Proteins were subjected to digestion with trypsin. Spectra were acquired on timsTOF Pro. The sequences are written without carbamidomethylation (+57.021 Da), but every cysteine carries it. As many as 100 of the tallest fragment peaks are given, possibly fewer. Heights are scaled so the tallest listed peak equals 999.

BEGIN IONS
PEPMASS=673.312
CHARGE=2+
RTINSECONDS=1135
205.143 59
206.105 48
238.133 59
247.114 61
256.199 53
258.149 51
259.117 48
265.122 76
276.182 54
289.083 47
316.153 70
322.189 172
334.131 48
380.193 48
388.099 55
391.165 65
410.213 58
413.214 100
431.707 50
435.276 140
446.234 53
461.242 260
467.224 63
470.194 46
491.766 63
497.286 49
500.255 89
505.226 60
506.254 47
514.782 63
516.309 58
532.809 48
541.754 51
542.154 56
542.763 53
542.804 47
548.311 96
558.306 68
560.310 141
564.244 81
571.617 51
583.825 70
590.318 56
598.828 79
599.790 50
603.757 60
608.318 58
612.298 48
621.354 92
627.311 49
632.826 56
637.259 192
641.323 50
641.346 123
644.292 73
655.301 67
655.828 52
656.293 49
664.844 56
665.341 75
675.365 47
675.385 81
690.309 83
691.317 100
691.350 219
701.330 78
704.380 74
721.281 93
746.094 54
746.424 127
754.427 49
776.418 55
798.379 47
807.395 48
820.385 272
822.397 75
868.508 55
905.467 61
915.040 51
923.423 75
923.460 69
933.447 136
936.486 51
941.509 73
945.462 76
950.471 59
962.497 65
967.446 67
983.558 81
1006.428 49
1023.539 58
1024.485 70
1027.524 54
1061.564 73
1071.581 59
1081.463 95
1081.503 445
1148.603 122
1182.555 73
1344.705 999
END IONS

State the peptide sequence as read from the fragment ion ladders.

Given a precursor m/z of 673.312 and a charge of 2+, the neutral mass equals 1344.609 Da.

y ions in order from the C-terminus, measured from water plus a proton (19.018):
y? 461.242: +442.224 = unidentified residues
y? 560.310: +99.068 = V
y? 691.350: +131.040 = M
y? 820.385: +129.035 = E
y? 967.446: +147.061 = F
y? 1024.485: +57.039 = G
y? 1081.503: +57.018 = G
y? 1182.555: +101.052 = T
Delta mass, final y ion to intact peptide (MH+): 163.06 = Y

These singly charged ions give only part of the sequence: YTGGFEMV{442.224}.

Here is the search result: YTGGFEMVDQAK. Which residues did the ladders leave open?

Gap 442.224 -> DQAK (442.218)
The peptide's calculated mass is 1344.602 Da.

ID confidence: near certain
Identified fragments: 247.114: b2-H2O | 265.122: b2 | 391.165: GGFE internal | 461.242: y4 | 560.310: y5 | 637.259: b6-H2O | 691.350: y6 | 820.385: y7 | 967.446: y8 | 1024.485: y9 | 1081.503: y10 | 1182.555: y11